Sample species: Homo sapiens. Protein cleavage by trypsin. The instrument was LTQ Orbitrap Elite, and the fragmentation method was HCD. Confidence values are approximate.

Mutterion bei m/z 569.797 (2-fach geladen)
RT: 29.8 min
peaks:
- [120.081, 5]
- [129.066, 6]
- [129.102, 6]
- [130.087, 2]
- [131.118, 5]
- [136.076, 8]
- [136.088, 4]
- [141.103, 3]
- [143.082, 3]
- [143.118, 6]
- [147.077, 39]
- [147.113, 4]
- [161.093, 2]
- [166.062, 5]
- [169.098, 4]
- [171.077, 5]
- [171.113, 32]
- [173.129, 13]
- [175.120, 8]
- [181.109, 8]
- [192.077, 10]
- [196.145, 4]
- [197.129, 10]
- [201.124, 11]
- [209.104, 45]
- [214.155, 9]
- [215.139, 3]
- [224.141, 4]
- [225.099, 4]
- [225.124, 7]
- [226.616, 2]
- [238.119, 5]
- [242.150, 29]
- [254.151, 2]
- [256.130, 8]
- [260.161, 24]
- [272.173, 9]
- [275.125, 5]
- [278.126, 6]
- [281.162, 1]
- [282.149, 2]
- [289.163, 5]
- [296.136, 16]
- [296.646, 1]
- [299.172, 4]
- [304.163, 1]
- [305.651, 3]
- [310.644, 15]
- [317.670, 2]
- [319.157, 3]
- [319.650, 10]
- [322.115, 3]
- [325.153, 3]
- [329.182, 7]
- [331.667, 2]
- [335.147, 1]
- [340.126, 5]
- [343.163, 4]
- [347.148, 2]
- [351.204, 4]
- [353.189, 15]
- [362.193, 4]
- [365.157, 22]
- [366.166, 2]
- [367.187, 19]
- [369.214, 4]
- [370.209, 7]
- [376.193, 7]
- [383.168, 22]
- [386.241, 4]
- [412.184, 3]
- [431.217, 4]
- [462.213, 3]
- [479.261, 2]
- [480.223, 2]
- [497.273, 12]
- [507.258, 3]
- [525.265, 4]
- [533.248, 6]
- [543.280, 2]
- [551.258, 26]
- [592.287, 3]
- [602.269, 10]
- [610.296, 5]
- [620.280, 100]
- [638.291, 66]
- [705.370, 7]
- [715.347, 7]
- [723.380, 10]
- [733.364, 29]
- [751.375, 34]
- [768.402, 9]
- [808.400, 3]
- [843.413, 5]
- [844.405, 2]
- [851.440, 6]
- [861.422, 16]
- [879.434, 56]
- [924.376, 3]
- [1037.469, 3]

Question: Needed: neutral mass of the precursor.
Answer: By the relation M = (m/z − 1.00728) × 2, M is 1137.579 Da.

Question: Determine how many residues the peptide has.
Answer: 12 residues long.

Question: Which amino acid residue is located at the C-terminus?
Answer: A (alanine).

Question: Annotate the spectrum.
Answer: {"y2": 147.077, "y3": 260.161, "b2": 209.104, "b3": 296.136, "b4": 383.168, "b5": 480.223, "b6": 551.258, "b7": 638.291, "b7++": 319.650, "b8": 751.375, "b8++": 376.193, "b9": 879.434, "y2-H2O": 129.066, "y3-H2O": 242.150, "y4-H2O": 370.209, "b3-H2O": 278.126, "b4-H2O": 365.157, "b5-H2O": 462.213, "b6-H2O": 533.248, "b7-H2O": 620.280, "b7-H2O++": 310.644, "b8-H2O": 733.364, "b8-H2O++": 367.187, "b9-H2O": 861.422, "b9-H2O++": 431.217, "a2": 181.109, "a7": 610.296, "a8": 723.380, "a9": 851.440, "internal PA-CO": 141.103, "internal LG-CO": 143.118, "internal PA": 169.098, "internal LG": 171.113, "internal SL-CO": 173.129, "internal SL": 201.124, "internal HS": 225.099, "internal SPA-H2O": 238.119, "internal SPA": 256.130, "internal QLG": 299.172, "internal SLQ": 329.182, "internal SSPA": 343.163, "internal PASL": 369.214, "internal PASLQ": 497.273}

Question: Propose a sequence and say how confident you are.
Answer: AHSSPASLQLGA
Probability: 99%

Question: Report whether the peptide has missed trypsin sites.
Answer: None present.

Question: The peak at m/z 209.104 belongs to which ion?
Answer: m/z 209.104 is due to b2, that is, the first 2 residues (AH), charge 1+.

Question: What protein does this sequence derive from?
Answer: Transcriptional coactivator YAP1 (YAP1, P46937), residues 125 to 136.